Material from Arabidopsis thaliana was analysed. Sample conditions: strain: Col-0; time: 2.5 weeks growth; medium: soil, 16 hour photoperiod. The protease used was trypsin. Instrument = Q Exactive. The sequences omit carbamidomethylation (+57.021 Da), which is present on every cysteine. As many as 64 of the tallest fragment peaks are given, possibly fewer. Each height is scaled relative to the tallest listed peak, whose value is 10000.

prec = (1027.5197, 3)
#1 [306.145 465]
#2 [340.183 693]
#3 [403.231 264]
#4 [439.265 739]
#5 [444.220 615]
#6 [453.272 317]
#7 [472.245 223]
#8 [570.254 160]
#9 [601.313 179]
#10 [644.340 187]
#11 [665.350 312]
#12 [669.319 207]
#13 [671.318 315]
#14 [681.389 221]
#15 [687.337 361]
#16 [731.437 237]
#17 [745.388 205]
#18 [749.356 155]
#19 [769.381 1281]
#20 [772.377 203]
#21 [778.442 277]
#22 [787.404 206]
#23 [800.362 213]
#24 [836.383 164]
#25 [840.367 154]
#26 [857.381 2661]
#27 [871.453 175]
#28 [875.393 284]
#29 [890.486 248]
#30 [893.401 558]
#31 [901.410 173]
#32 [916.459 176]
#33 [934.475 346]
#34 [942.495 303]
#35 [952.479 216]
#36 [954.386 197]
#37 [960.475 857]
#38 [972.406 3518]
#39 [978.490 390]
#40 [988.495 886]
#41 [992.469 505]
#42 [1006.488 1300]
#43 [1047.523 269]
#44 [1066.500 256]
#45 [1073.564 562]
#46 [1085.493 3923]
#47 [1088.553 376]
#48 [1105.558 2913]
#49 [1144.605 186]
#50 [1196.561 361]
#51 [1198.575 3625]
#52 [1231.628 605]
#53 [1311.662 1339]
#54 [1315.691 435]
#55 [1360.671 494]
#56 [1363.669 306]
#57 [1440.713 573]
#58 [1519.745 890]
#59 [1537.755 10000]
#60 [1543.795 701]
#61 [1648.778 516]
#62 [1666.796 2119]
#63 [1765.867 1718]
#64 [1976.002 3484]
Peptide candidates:
1. YAAISQDSGLVPIVEPEILLDGEH[Oxidation]DIDR	0.75
2. other	0.25
Assignments: 306.145 = b3 | 403.231 = y3 | 453.272 = int. PEIL | 665.350 = int. PIVEPE | 671.318 = y5 | 681.389 = int. PEILLD | 749.356 = b7 | 769.381 = y13^2+ | 800.362 = y6 | 836.383 = b8 | 857.381 = y7 | 875.393 = b9-H2O | 893.401 = b9 | 954.386 = y8-H2O | 972.406 = y8 | 978.490 = a10 | 988.495 = y17^2+ | 1006.488 = b10 | 1085.493 = y9 | 1105.558 = b11 | 1198.575 = y10 | 1311.662 = y11 | 1315.691 = b13 | 1440.713 = y12 | 1519.745 = y13-H2O | 1537.755 = y13 | 1543.795 = b15 | 1648.778 = y14-H2O | 1666.796 = y14 | 1765.867 = y15 | 1976.002 = y17